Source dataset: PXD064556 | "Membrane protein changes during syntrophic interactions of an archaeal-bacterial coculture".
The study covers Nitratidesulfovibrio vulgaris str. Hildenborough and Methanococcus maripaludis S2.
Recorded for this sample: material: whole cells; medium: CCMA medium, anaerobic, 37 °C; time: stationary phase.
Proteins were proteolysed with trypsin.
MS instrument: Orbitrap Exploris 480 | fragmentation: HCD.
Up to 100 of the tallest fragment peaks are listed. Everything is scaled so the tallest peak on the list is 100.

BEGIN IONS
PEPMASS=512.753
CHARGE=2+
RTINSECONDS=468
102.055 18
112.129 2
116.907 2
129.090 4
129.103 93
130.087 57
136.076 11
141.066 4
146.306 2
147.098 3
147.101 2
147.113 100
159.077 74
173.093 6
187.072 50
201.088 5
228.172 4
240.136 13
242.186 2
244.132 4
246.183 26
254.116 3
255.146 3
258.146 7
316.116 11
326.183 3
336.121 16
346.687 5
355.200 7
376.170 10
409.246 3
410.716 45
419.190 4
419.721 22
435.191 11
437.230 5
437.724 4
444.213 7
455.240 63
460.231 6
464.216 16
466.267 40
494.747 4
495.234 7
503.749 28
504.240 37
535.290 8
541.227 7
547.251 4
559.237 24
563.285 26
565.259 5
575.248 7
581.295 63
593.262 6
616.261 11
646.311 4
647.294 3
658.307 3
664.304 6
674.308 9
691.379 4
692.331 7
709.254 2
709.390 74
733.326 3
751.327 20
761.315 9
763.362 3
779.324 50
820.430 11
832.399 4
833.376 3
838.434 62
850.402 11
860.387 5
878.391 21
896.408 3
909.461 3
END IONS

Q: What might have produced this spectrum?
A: DAEKDGYVK
Conf.: almost certain

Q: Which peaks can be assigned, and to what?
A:
m/z 102.055: imm(E)
m/z 129.103: y1-H2O
m/z 130.087: y1-NH3
m/z 136.076: imm(Y)
m/z 147.113: y1
m/z 159.077: a2
m/z 173.093: int(AE-CO)
m/z 187.072: b2
m/z 201.088: int(AE)
m/z 228.172: y2-H2O
m/z 240.136: int(EK-H2O)
m/z 244.132: int(KD)
m/z 246.183: y2
m/z 258.146: int(EK)
m/z 316.116: b3
m/z 336.121: int(DGY)
m/z 346.687: y6-NH3²⁺
m/z 355.200: y6²⁺
m/z 409.246: y3
m/z 410.716: y7-H2O²⁺
m/z 419.721: y7²⁺
m/z 435.191: int(DGYV)
m/z 444.213: b4
m/z 455.240: y8²⁺
m/z 464.216: int(KDGY)
m/z 466.267: y4
m/z 503.749: precursor-H2O²⁺
m/z 504.240: precursor-NH3²⁺
m/z 541.227: b5-H2O
m/z 559.237: b5
m/z 563.285: y5-H2O
m/z 581.295: y5
m/z 616.261: b6
m/z 691.379: y6-H2O
m/z 709.390: y6
m/z 751.327: a7
m/z 761.315: b7-H2O
m/z 779.324: b7
m/z 820.430: y7-H2O
m/z 838.434: y7
m/z 850.402: a8
m/z 860.387: b8-H2O
m/z 878.391: b8

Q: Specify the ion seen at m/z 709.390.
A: m/z 709.390: y6, the last 6 residues (KDGYVK), charge 1+.